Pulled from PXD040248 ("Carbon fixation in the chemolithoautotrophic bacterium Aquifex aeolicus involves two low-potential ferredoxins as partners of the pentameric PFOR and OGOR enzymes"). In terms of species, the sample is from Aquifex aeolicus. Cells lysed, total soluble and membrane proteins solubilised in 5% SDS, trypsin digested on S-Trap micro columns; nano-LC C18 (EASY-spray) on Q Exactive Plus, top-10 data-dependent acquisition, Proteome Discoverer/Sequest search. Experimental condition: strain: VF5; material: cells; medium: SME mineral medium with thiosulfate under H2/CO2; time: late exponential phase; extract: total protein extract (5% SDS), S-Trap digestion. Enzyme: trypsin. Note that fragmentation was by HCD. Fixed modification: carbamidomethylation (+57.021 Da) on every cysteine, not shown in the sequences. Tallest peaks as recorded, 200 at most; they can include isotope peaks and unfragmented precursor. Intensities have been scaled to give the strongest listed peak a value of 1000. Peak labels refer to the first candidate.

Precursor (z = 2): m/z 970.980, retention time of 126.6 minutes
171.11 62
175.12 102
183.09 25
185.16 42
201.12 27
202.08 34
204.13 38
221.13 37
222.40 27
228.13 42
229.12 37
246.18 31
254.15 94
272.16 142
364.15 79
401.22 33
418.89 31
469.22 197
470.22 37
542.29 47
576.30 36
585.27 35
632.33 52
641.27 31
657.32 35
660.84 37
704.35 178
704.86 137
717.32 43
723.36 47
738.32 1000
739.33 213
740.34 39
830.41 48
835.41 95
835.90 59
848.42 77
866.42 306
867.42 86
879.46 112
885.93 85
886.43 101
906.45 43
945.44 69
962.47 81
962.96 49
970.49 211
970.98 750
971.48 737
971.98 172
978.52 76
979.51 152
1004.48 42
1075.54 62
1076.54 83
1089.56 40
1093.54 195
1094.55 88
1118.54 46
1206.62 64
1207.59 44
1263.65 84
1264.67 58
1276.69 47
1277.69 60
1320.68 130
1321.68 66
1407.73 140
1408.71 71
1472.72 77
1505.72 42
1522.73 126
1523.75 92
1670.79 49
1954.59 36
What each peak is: y1+ at 175.12, y3+ at 469.22, y5+ at 641.27, y6+ at 738.32, y7+ at 866.42, y8+ at 979.51, y9+ at 1093.54, y10+ at 1206.62, y11+ at 1263.65, y11++ at 632.33, y12+ at 1320.68, y12++ at 660.84, y13+ at 1407.73, y13++ at 704.35, y14+ at 1522.73, y15++ at 835.41, y16++ at 885.93, b2+ at 171.11, b3+ at 272.16, b9+ at 848.42, b10+ at 962.47, b11+ at 1075.54, b15+ at 1472.72, y9-NH3+ at 1076.54, y14-NH3+ at 1505.72, b3-H2O+ at 254.15, b4-H2O+ at 401.22, b8-H2O+ at 717.32, b9-H2O+ at 830.41, b10-NH3+ at 945.44, precursor++ at 970.98, int SGG at 202.08, int LN at 228.13, int TFD at 364.15, y3+ isotope at 470.22, y13++ isotope at 704.86, y6+ isotope at 739.33, y15++ isotope at 835.90, y7+ isotope at 867.42, y16++ isotope at 886.43, precursor++ isotope at 971.48, precursor++ 2nd isotope at 971.98, y9+ isotope at 1094.55, y11+ isotope at 1264.67, y12+ isotope at 1321.68
Rank 1: GLTFDSGGLNIKPGDYMR 0.99
PTMs: none | Theoretical neutral mass: 1939.9462 Da | Cleavages seen: 14 of 17 | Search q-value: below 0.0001 | Organism: Aquifex aeolicus | Neutral mass: 1939.945 Da | Order taken from the database: G1-L2, G14-D15, Y16-M17